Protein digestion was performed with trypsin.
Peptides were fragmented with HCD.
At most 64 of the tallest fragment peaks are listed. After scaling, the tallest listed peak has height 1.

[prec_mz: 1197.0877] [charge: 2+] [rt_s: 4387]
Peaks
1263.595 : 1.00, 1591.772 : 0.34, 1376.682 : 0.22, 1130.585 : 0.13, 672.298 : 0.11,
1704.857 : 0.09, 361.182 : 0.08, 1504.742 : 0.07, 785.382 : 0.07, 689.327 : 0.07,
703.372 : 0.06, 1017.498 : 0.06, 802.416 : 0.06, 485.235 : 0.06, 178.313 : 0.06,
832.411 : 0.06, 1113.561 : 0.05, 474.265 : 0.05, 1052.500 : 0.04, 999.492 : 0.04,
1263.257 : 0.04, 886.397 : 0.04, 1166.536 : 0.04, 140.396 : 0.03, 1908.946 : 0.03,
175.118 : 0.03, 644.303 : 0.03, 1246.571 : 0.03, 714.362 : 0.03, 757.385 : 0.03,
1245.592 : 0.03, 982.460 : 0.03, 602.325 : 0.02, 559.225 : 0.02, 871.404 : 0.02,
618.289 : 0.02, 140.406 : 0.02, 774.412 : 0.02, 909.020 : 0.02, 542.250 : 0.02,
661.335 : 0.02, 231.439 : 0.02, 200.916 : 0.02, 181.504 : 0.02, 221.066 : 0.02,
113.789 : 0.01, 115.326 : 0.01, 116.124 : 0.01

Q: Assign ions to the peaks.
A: [(175.12, "y1 +R"), (361.18, "y3 +GE"), (474.27, "y4 +I"), (602.33, "y5 +Q"), (703.37, "y6 +T"), (832.41, "y7 +E"), (1052.50, "y9 +GY"), (1166.54, "y10 +N"), (1263.60, "y11 +P"), (1376.68, "y12 +L"), (1504.74, "y13 +Q"), (1591.77, "y14 +S"), (1704.86, "y15 +I"), (1908.95, "y17 +GF"), (485.24, "b5"), (542.25, "b6 +G"), (689.33, "b7 +F"), (802.42, "b8 +I"), (1017.50, "b10 +SQ"), (1130.59, "b11 +L"), (1245.59, "y11-H2O"), (1246.57, "y11-NH3"), (672.30, "b7-NH3"), (785.38, "b8-NH3"), (999.49, "b10-H2O"), (1113.56, "b11-NH3"), (774.41, "a8")]

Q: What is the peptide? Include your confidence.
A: LANADGFISQLPNGYETQIGER
Est. probability: 0.99

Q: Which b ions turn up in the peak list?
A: b5, b6, b7, b8, b10 and b11.

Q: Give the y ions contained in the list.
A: y1, y3, y4, y5, y6, y7, y9, y10, y11, y12, y13, y14, y15 and y17.

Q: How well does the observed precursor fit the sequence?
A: The m/z calculates to 1197.0902, so the error is -2.1 ppm.

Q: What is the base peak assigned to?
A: The signal at m/z 1263.595 corresponds to y11, namely the last 11 residues (PNGYETQIGER), charge 1+.